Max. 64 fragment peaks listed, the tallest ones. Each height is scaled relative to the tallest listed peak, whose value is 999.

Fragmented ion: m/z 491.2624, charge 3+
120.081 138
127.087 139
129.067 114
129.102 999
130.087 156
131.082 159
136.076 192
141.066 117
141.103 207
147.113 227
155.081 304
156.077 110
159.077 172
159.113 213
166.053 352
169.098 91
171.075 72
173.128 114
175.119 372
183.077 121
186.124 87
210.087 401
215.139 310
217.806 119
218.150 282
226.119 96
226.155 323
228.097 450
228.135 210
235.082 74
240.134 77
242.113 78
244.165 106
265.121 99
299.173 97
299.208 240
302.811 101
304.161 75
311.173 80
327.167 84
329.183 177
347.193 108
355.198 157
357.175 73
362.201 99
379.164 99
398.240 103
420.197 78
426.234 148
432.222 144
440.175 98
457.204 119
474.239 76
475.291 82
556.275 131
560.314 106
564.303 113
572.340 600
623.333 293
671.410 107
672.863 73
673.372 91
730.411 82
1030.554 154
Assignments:
147.113	y1
218.150	y2
347.193	y3
475.291	y4
572.340	y5
671.410	y6
1030.554	y10
564.303	y11(2+)
159.077	b2
129.102	y1-H2O
130.087	y1-NH3
329.183	y3-H2O
141.066	b2-H2O
228.097	b3-H2O
327.167	b4-H2O
131.082	a2
242.113	internal-PGS
311.173	internal-NVP
355.198	internal-PKE
426.234	internal-PKEA
457.204	internal-PGSTN
556.275	internal-PGSTNV
Top candidate: ASSVPGSTNVPKEAK
ID confidence: firm
Runners-up: none found
Modifications: none; Calculated mass: 1470.7678 Da; Precursor error: -1.7 ppm; Intensity explained: 42%; Backbone bonds with an ion: 9 of 14; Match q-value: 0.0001; Order not shown by the fragments: A1-S2, S3-V4, G6-N9

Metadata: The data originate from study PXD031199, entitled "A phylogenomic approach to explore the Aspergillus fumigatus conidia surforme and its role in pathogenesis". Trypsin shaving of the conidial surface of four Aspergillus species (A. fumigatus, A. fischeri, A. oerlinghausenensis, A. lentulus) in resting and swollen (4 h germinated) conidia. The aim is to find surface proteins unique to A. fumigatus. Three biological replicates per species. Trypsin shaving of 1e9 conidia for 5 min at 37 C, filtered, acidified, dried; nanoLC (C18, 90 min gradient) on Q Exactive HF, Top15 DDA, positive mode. Recorded for this sample: material: conidial surface peptides (trypsin shaving); medium: potato dextrose agar. Cleaved with trypsin. Spectrometer: Q Exactive HF.